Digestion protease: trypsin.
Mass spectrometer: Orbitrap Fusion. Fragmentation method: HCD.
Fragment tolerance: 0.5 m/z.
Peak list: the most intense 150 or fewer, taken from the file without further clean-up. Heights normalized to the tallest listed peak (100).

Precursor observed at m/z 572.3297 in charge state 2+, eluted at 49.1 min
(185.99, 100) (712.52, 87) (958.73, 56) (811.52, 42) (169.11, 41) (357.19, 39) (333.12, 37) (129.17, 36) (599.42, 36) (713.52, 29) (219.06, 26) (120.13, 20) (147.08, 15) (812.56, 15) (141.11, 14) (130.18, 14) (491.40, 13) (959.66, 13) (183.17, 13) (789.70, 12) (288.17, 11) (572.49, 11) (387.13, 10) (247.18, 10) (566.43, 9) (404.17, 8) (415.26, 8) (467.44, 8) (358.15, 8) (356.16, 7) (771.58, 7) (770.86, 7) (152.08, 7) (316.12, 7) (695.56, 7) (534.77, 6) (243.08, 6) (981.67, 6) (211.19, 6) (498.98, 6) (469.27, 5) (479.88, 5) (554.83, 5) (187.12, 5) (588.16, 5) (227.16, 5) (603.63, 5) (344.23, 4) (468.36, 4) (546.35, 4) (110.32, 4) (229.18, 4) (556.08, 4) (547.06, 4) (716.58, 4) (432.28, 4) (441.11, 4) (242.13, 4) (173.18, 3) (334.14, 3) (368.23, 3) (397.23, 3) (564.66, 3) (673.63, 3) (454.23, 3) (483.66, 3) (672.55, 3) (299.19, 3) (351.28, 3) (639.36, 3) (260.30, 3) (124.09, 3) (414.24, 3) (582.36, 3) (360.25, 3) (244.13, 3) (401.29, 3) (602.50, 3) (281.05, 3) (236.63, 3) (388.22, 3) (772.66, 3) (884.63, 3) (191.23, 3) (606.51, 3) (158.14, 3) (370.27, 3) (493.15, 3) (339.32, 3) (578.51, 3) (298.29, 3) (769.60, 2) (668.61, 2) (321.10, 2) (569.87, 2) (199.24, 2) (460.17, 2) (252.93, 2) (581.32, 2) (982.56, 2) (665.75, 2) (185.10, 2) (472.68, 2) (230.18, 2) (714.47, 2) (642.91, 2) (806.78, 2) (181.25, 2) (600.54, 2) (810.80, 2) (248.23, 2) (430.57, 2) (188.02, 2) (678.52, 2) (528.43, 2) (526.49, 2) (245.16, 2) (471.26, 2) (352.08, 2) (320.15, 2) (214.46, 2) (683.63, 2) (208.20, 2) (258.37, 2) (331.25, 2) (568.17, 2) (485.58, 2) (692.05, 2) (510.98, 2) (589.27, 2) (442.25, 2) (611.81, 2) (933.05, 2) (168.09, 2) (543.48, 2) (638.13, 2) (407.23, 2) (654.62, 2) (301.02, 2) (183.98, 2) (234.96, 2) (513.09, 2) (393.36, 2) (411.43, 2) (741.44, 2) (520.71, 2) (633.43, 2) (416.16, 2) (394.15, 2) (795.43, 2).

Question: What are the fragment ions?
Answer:
147.08  y(1)
260.30  y(2)
357.19  y(3)
599.42  y(5)
712.52  y(6)
811.52  y(7)
958.73  y(8)
185.99  b(2)
333.12  b(3)
432.28  b(4)
129.17  y(1)-H2O
169.11  b(2)-NH3
316.12  b(3)-NH3
414.24  b(4)-H2O
415.26  b(4)-NH3
158.14  a(2)
404.17  a(4)
120.13  F immonium
358.15  y(3) isotope
416.16  b(4)-NH3 isotope
600.54  y(5) isotope
713.52  y(6) isotope
812.56  y(7) isotope
959.66  y(8) isotope

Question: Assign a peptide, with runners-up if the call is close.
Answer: GQFVLNQPIK (99%)

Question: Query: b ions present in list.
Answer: b2, b3 and b4.

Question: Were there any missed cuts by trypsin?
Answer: It has none.